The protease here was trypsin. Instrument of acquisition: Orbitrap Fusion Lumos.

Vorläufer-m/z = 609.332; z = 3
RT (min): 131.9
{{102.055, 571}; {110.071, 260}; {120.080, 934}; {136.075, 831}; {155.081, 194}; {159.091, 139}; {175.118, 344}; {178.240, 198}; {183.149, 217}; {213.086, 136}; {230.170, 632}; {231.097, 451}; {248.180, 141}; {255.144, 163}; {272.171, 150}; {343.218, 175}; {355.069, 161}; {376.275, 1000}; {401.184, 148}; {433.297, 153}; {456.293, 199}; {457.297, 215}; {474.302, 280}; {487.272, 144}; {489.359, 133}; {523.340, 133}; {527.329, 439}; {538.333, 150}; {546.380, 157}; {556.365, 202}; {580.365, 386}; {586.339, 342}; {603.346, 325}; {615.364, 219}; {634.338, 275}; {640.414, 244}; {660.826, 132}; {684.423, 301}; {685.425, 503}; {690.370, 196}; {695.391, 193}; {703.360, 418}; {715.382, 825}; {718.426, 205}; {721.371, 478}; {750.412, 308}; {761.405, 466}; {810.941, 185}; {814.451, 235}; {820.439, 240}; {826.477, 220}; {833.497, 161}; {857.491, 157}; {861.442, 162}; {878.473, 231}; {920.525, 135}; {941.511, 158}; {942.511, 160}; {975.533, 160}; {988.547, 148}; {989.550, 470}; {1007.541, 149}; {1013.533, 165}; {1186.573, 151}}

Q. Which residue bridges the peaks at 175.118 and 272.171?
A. The gap amounts to 97.053; the matching residue is proline (P) at residue mass 97.053.

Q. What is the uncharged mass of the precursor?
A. 1824.974 Da = 3 × (m/z − 1.00728).

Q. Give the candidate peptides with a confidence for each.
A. [TMT6plex]-DLQEVADGEIAALPR, near certain, 99%

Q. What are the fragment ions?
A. 102.06 is imm(E); 175.12 is y1+; 230.17 is intact tag; 255.14 is y2-NH3+; 272.17 is y2+; 456.29 is y4+; 527.33 is y5+; 586.34 is b3+; 640.41 is y6+; 715.38 is b4+; 814.45 is b5+; 826.48 is y8+; 941.51 is y9+; 942.51 is y9+ iso1; 1186.57 is b9+

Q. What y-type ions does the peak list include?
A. y1, y2, y4, y5, y6, y8 and y9.

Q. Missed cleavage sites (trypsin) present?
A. No missed sites.

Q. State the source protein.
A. Mitochondrial ribosomal protein S14 (MRPS14, A0ABI7WHQ2), residues 99 to 113.

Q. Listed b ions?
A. b3, b4, b5 and b9.